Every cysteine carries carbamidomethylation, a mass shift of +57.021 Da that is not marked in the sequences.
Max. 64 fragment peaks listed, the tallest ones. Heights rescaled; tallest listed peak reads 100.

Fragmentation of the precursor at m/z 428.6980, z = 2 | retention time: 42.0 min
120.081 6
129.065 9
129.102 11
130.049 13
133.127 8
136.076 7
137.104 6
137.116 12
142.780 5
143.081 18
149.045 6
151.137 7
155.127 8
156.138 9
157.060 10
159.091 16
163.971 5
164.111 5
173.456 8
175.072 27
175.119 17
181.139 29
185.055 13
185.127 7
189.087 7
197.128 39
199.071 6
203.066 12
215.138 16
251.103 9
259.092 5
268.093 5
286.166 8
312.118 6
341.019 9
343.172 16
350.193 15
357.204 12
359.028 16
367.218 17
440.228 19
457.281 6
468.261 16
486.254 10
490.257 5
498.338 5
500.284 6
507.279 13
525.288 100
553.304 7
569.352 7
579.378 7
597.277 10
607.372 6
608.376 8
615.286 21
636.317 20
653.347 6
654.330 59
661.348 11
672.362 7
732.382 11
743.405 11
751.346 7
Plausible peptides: {"DSEGTWR[+6.0201]": "firm"}
PTMs: a heavy SILAC label on R7; Mass error: -0.4 ppm; Intensity explained: 41%; Backbone bonds with an ion: 5 of 6; From protein: Eukaryotic translation initiation factor 3 subunit A (EIF3A, Q14152); Observed mass: 855.381 Da; Order not fixed by the main ion series: D1-S2
Annotation: 181.139 (y(1)), 367.218 (y(2)), 468.261 (y(3)), 525.288 (y(4)), 654.330 (y(5)), 203.066 (b(2)), 164.111 (y(1)-NH3), 350.193 (y(2)-NH3), 507.279 (y(4)-H2O), 636.317 (y(5)-H2O), 185.055 (b(2)-H2O), 175.072 (a(2)), 159.091 (immonium W)

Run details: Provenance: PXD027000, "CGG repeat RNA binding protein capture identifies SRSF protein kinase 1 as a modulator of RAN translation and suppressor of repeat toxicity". The sample comes from Homo sapiens. Triplex SILAC HEK293T, PP7-tagged RNA baits captured with PCP-3xFLAG on M2 FLAG beads; on-bead DTT reduction and trypsin digestion; 50 cm PepMap C18 nano-LC, 180 min gradient; Orbitrap Fusion. The sample: strain: HEK293T; material: cells; extract: FLAG pull-down of PP7-tagged RNA. The protein sample was treated with trypsin for digestion. Fragmentation: HCD; instrument: Orbitrap Fusion.